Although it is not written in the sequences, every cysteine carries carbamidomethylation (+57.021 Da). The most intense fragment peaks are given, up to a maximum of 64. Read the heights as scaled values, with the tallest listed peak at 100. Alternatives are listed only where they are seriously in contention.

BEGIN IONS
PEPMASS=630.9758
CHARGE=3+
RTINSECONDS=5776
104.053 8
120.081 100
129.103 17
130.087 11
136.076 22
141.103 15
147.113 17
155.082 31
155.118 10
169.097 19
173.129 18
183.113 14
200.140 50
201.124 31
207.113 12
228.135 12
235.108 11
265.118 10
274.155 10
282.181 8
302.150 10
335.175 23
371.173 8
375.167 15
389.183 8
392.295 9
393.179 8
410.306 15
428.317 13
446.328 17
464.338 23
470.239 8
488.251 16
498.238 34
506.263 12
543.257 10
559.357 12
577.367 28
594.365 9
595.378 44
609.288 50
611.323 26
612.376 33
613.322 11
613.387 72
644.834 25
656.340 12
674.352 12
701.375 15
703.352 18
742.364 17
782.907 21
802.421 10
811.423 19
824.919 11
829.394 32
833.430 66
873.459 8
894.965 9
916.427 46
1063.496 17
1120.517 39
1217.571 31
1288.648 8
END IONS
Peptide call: ISFGTPAPGFSSMLYGMK
Certainty: confident, 99%
Precursor error: -0.0 ppm; Intensity explained: 54%; Precursor neutral mass: 1889.906 Da
Annotated peaks: {"imm(M)": 104.053, "imm(F)": 120.081, "y1-H2O": 129.103, "y1-NH3": 130.087, "imm(Y)": 136.076, "PA-CO internal": 141.103, "y1": 147.113, "PG internal": 155.082, "PA internal": 169.097, "a2": 173.129, "b2-H2O": 183.113, "b2": 201.124, "SF-CO internal": 207.113, "SF internal": 235.108, "PGF internal": 302.150, "y3": 335.175, "PGFS internal": 389.183, "SFGT internal": 393.179, "PAPGF internal": 470.239, "b5-H2O": 488.251, "y4": 498.238, "b5": 506.263, "y11^2+": 609.288, "y5": 611.323, "b7-H2O": 656.340, "b7": 674.352, "y6": 742.364, "y7": 829.394, "y8": 916.427, "y9": 1063.496, "y10": 1120.517, "y11": 1217.571}

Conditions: The sample comes from Homo sapiens. Sample conditions: material: bladder tissue; method: LC-MS/MS, Q Exactive HF. Protein cleavage by trypsin. The method of fragmentation was HCD.